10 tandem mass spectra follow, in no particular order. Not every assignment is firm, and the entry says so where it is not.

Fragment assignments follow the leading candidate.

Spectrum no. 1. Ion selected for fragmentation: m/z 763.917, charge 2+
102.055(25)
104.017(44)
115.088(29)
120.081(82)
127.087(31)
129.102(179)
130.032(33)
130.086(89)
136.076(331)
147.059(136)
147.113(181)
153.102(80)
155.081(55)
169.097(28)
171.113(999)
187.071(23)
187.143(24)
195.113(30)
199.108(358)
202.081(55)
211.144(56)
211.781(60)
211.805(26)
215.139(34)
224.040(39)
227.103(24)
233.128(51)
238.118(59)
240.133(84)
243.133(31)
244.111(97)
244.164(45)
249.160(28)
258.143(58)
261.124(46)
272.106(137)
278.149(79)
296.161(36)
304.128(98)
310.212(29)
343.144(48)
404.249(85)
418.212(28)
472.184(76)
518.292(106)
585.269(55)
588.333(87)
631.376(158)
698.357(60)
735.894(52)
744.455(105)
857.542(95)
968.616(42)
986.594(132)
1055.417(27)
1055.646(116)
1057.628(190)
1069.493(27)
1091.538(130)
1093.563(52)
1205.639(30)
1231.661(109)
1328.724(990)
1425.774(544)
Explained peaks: E immonium at 102.055, y1-H2O at 129.102, y1-NH3 at 130.086, y1 at 147.113, a2 at 171.113, int. PP at 195.113, b2 at 199.108, int. NS at 202.081, int. EL-CO at 215.139, int. SGI-H2O at 240.133, int. EL at 243.133, int. PC[+71.0371]-CO at 244.111, int. SGI at 258.143, int. PC[+71.0371] at 272.106, b3-H2O at 278.149, b3 at 296.161, int. PC[+71.0371]A at 343.144, y4 at 404.249, int. PC[+71.0371]AE at 472.184, y5 at 518.292, int. PC[+71.0371]AEL at 585.269, y6 at 631.376, int. PC[+71.0371]AELI at 698.357, y7 at 744.455, y8 at 857.542, y9 at 986.594, y10 at 1057.628, y11 at 1231.661, y12 at 1328.724, y13 at 1425.774
Shortlist:
1) TPPC[+71.0371]AELIINSGIK, high

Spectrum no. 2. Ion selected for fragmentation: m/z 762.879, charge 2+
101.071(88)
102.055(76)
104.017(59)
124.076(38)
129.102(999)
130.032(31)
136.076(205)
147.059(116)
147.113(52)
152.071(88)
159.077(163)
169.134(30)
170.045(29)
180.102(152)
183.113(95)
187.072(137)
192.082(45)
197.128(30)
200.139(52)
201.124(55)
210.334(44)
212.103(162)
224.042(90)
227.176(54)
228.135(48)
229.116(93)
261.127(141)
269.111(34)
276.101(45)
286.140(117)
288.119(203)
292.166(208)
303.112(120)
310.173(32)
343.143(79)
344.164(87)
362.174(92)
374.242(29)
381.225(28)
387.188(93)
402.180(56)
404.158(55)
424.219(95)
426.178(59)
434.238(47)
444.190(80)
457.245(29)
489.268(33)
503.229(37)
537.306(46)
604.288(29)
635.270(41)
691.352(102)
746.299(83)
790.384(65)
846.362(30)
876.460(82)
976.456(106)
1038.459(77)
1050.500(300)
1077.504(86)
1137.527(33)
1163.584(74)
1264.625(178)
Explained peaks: b2-CH4SO at 197.128, b2 at 261.127, b3-H2O at 344.164, b3 at 362.174, y4 at 434.238, b4-H2O at 457.245, y9 at 876.460, y10 at 1050.500, y11 at 1163.584, y12 at 1264.625
Shortlist:
1) IM[+15.9949]TIC[+71.0371]NAGSIATSR, high

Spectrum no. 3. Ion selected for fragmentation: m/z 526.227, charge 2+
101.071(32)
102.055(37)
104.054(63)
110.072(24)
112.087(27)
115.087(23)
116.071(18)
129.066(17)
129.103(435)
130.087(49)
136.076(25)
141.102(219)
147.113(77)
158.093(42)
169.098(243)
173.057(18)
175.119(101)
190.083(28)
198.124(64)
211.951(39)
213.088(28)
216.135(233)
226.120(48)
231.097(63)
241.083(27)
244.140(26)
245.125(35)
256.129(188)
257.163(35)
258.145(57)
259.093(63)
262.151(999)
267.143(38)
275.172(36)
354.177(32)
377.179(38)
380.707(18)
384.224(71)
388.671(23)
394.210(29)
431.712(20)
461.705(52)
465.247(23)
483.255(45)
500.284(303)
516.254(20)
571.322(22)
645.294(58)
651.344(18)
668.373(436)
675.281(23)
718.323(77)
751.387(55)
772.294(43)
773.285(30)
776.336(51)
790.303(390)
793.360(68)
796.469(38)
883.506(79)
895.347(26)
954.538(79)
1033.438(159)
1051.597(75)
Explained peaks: a1 at 102.055, M immonium at 104.054, R-NH3 immonium at 112.087, y1-NH3 at 158.093, y1 at 175.119, a2 at 231.097, b2-H2O at 241.083, y2-H2O at 244.140, y2-NH3 at 245.125, b2 at 259.093, y2 at 262.151, y4(2+) at 267.143, y3 at 377.179, y6-NH3(2+) at 388.671, y7(2+) at 461.705, y4-NH3 at 516.254, y5-NH3 at 645.294, b5 at 675.281, b6-H2O at 772.294, b6-NH3 at 773.285, y6-NH3 at 776.336, b6 at 790.303, y6 at 793.360
Shortlist:
1) EEMERDSR, very high
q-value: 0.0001
Stretches of unproven order: M3-E4

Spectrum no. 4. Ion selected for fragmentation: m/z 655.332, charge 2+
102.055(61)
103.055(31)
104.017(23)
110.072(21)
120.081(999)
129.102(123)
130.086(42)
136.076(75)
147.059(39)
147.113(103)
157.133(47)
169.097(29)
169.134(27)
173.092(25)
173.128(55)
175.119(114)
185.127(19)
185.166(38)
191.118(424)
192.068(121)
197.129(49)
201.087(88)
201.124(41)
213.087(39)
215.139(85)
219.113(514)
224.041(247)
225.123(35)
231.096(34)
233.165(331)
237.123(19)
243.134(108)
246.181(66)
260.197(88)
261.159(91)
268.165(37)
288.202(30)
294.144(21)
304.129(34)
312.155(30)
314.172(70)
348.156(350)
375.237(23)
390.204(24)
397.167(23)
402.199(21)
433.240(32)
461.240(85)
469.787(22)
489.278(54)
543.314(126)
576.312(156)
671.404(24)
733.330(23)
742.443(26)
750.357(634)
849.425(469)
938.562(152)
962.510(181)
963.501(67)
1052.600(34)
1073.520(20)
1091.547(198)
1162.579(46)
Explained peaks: E immonium at 102.055, F immonium at 120.081, int. AE-CO at 173.092, int. SL-CO at 173.128, y1 at 175.119, a2 at 191.118, int. AE at 201.087, int. SL at 201.124, int. EL-CO at 215.139, b2 at 219.113, int. EL-H2O at 225.123, int. EL at 243.134, y2 at 288.202, int. AEL at 314.172, b3 at 348.156, y3 at 375.237, int. SNSL at 402.199, b4 at 461.240, y4 at 489.278, y5 at 576.312, y6-NH3 at 733.330, y6 at 750.357, y7 at 849.425, y8 at 962.510, y9 at 1091.547, y10 at 1162.579
Shortlist:
1) FAELVC[+71.0371]SNSLR, high

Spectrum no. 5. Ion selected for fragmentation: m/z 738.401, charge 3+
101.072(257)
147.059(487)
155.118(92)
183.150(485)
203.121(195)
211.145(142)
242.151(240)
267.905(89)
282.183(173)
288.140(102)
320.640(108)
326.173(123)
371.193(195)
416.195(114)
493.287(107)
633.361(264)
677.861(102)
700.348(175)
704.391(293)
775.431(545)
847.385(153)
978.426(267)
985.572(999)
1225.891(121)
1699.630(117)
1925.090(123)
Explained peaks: a2 at 101.072, int. PL-CO at 183.150, int. PL at 211.145, b3 at 242.151, int. PLA at 282.183, int. IC[+71.0371] at 288.140, b4 at 371.193, int. C[+71.0371]LQ at 416.195, y11(2+) at 493.287, y7 at 633.361, b7 at 700.348, y8 at 704.391, y9 at 775.431, y11 at 985.572
Shortlist:
1) AGIEITDIC[+71.0371]LQPLAAGSAALSK, high

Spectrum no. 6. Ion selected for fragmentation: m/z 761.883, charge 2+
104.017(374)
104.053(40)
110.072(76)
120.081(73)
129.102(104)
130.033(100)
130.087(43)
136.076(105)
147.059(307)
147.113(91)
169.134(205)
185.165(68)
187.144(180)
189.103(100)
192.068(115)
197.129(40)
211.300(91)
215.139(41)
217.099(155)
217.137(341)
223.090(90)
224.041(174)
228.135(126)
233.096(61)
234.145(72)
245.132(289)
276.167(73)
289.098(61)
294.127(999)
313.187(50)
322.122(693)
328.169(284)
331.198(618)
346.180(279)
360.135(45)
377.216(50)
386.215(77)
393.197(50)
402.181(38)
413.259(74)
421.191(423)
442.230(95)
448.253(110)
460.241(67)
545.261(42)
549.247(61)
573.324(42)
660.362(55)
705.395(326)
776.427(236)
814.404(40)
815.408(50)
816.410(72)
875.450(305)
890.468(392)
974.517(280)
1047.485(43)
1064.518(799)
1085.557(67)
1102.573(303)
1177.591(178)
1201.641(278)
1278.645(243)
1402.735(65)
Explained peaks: F immonium at 120.081, y1-H2O at 129.102, y1-NH3 at 130.087, a1 at 147.059, y1 at 147.113, int. VQ at 228.135, y2 at 234.145, a2 at 294.127, y3-H2O at 313.187, b2 at 322.122, y3 at 331.198, a3 at 393.197, b3 at 421.191, y4-H2O at 442.230, y4 at 460.241, b4 at 549.247, y5 at 573.324, y6 at 660.362, y8 at 875.450, y9 at 974.517, y10-NH3 at 1085.557, y10 at 1102.573, y11 at 1201.641
Shortlist:
1) C[+71.0371]FVQVNTSLEPSK, high

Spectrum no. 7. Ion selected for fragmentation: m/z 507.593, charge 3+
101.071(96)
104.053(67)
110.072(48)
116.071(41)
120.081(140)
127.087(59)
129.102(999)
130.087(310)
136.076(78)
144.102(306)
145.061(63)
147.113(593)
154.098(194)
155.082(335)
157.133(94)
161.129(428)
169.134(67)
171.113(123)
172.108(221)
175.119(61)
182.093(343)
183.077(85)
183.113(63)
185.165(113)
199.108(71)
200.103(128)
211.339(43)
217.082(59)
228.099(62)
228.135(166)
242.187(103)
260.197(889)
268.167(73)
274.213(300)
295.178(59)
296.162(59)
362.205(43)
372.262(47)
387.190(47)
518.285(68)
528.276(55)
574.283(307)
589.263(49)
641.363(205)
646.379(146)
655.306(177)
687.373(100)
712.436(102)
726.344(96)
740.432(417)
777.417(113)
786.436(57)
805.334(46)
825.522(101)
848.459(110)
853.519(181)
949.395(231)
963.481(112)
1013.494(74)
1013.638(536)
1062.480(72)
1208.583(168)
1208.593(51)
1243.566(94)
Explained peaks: a1 at 101.071, M immonium at 104.053, y1-H2O at 129.102, y1-NH3 at 130.087, y1 at 147.113, y2-H2O at 242.187, y2 at 260.197, b6-H2O at 655.306, y8 at 848.459, b12-H2O at 1243.566
Shortlist:
1) QLSQDTVVGGM(+15.99)EIK, low

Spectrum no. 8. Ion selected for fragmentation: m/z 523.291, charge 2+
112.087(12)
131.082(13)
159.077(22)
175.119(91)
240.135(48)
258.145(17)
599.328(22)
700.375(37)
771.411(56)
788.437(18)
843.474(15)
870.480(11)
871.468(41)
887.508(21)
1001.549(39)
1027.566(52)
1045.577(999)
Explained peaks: R-NH3 immonium at 112.087, a2 at 131.082, b2 at 159.077, y1 at 175.119, b3-H2O at 240.135, b3 at 258.145, y5-NH3 at 599.328, y6-NH3 at 700.375, y7-NH3 at 771.411, y7 at 788.437, a9 at 843.474, y8-NH3 at 870.480, b9 at 871.468, y8 at 887.508, parent at 1045.577
Shortlist:
1) GTVATGRVER, high
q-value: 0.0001
Stretches of unproven order: G1-T2, A4-E9

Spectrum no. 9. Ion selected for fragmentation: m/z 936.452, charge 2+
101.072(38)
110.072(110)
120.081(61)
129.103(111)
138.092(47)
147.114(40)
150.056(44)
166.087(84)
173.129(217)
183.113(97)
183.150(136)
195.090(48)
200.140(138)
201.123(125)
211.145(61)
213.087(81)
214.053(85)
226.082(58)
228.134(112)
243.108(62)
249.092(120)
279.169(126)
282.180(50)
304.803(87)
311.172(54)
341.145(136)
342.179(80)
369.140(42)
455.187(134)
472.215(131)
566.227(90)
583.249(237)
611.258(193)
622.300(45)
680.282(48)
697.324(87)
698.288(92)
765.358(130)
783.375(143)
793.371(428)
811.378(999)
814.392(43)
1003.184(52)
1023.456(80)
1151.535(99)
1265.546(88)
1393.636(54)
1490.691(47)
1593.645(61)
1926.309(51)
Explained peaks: Q immonium at 101.072, H immonium at 110.072, F immonium at 120.081, y1 at 166.087, int. SL-CO at 173.129, int. SL-H2O at 183.113, int. LP-CO at 183.150, b2 at 195.090, int. SL at 201.123, int. LP at 211.145, int. PD at 213.087, int. QN at 243.108, y2 at 279.169, a3 at 341.145, b3 at 369.140, int. PDQN at 455.187, int. PDQNQ at 583.249, b5 at 611.258, b6-H2O at 680.282, b12(2+) at 697.324, b6 at 698.288, b7-H2O at 793.371, b7 at 811.378, b9 at 1023.456, b10 at 1151.535, b11 at 1265.546, b12 at 1393.636
Shortlist:
1) HGC[+71.0371]LESLPDQNQLSLF, high

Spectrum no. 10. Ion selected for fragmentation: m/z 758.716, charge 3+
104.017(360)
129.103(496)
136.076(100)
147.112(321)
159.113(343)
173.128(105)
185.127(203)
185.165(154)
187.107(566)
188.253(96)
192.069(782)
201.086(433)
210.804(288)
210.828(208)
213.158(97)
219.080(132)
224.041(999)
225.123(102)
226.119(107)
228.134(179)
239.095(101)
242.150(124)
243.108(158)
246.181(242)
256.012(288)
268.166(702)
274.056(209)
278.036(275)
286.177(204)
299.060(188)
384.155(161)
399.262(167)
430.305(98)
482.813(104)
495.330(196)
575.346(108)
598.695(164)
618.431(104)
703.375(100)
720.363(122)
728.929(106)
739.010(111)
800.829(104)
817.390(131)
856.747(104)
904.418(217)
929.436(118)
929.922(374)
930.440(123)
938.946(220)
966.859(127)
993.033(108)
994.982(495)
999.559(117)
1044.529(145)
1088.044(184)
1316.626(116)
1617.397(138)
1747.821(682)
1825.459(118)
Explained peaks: y1-H2O at 129.103, y1 at 147.112, a2 at 159.113, b2 at 187.107, y2 at 246.181, b3-H2O at 268.166, b3 at 286.177, b4 at 399.262, y4 at 430.305, y14(2+) at 817.390, y16-H2O(2+) at 929.436, y16-NH3(2+) at 929.922, y17(2+) at 994.982, y18(2+) at 1044.529, y19(2+) at 1088.044, b11 at 1316.626, y15 at 1747.821
Shortlist:
1) VSVLQNC[+71.0371]EEDKNDVAEALVK, high

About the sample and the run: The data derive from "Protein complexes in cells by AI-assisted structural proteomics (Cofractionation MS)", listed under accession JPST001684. Source species: Bacillus subtilis subsp. subtilis str. 168. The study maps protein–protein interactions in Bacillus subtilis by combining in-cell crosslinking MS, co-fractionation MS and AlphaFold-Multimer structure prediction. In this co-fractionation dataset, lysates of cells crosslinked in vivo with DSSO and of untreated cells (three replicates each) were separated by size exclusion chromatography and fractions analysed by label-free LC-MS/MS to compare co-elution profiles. The protease used was trypsin. MS/MS acquired on Q Exactive.